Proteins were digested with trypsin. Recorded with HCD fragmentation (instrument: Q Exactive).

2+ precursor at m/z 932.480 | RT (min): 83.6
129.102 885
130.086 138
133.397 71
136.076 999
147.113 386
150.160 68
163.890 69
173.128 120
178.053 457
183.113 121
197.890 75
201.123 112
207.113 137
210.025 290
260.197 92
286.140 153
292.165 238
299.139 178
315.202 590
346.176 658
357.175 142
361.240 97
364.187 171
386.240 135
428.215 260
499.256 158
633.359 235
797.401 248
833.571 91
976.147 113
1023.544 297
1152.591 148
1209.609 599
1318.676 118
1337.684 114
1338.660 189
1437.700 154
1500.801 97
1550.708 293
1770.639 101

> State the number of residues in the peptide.
17 amino acid residues.

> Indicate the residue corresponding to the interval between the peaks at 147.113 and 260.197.
The two peaks differ by 113.084; this matches leucine or isoleucine (L/I), residue mass 113.084.

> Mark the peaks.
ion	m/z
y1 +K	147.113
y2 +I	260.197
y3 +T	361.240
y6 +SAN	633.359
y10	1023.544
y11 +E	1152.591
y12 +G	1209.609
b2 +VT	201.123
b3 +Y	364.187
y1-H2O	129.102
y1-NH3	130.086
b2-H2O	183.113
b3-H2O	346.176
a2	173.128
internal YK	292.165
immonium Y	136.076

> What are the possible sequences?
VTYYKGEGSFVSANTIK
How sure: very high, 99%

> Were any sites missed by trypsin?
Yes, 1; the enzyme did not cut after K5.

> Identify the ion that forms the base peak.
The annotation at m/z 136.076 is immonium Y, which stands for the immonium ion of tyrosine.